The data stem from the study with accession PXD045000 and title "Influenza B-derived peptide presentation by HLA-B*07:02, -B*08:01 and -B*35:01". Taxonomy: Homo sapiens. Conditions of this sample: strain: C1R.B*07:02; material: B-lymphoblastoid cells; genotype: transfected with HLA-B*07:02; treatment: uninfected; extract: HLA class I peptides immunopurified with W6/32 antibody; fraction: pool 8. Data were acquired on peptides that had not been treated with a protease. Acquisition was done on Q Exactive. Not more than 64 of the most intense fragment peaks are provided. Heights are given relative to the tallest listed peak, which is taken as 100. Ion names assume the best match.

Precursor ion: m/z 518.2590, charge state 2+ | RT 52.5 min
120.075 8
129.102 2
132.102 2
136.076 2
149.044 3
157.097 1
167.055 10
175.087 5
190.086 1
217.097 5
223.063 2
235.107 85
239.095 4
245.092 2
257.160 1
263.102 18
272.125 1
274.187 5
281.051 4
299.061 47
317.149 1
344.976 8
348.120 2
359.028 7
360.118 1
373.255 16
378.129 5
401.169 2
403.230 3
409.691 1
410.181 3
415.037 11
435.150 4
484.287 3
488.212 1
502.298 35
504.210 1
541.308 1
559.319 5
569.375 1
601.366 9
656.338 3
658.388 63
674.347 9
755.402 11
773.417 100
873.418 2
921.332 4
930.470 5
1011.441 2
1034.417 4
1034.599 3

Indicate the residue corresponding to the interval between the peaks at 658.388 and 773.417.
A difference of 115.029 is observed; it matches aspartate (D), residue mass 115.027.

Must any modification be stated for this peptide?
No reportable modification.

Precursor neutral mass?
It comes to 1034.503 Da, via (m/z − 1.00728) × 2.

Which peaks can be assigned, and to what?
274.187 is y(2), 373.255 is y(3), 502.298 is y(4), 601.366 is y(5), 658.388 is y(6), 773.417 is y(7), 263.102 is b(2), 378.129 is b(3), 435.150 is b(4), 257.160 is y(2)-NH3, 484.287 is y(4)-H2O, 755.402 is y(7)-H2O, 245.092 is b(2)-H2O, 360.118 is b(3)-H2O, 235.107 is a(2), 129.102 is int GV-CO, 157.097 is int GV, 272.125 is int DGV, 401.169 is int DGVE

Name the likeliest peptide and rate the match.
* DFDGVEVRV	99%

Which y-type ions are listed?
y2, y3, y4, y5, y6 and y7.

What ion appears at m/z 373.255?
The annotation at m/z 373.255 is y(3), which stands for the last 3 residues (VRV), charge 1+.

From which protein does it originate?
Neutral cholesterol ester hydrolase 1 (NCEH1, Q6PIU2), residues 86 to 94.